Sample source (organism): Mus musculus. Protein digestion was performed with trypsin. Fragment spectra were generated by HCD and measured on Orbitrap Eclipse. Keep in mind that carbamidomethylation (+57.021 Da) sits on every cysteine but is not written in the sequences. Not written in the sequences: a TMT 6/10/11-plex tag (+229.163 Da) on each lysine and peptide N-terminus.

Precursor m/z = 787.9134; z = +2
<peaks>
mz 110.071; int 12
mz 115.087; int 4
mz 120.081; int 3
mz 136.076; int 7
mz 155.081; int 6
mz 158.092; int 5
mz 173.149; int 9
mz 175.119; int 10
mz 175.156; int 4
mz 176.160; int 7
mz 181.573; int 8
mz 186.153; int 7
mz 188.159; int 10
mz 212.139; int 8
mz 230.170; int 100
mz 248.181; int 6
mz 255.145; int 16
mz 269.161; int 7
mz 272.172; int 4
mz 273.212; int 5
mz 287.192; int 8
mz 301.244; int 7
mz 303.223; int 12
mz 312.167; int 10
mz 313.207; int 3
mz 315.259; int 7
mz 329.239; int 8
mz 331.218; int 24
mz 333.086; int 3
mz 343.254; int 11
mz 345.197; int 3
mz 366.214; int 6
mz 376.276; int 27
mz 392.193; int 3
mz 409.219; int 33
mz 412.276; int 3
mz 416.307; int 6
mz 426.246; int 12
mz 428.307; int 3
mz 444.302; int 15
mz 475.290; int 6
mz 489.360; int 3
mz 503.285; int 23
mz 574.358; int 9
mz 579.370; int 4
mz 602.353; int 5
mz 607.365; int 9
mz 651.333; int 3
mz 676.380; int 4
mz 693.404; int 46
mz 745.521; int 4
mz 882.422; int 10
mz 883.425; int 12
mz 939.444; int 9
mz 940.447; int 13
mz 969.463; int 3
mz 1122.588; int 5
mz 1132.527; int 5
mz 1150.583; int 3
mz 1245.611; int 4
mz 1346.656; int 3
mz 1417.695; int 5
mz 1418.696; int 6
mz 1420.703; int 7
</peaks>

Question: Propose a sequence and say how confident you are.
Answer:
1) TLYCDGPLPGPR	99%

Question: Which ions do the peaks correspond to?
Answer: 175.119 -> y1 +R; 272.172 -> y2 +P; 426.246 -> y4 +PG; 693.404 -> y7 +GPL; 331.218 -> b1 +T; 444.302 -> b2 +L; 607.365 -> b3 +Y; 882.422 -> b5 +CD; 939.444 -> b6 +G; 158.092 -> y1-NH3; 255.145 -> y2-NH3; 312.167 -> y3-NH3; 409.219 -> y4-NH3; 676.380 -> y7-NH3; 303.223 -> a1; 416.307 -> a2; 579.370 -> a3; 333.086 -> int. CDG; 136.076 -> immonium Y; 230.170 -> whole tag

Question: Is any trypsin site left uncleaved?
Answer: Zero missed sites.

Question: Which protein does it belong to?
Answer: Apical junction component 1 homolog (Ajm1, A2AJA9), residues 251 to 262.

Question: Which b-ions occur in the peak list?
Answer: b1, b2, b3, b5 and b6.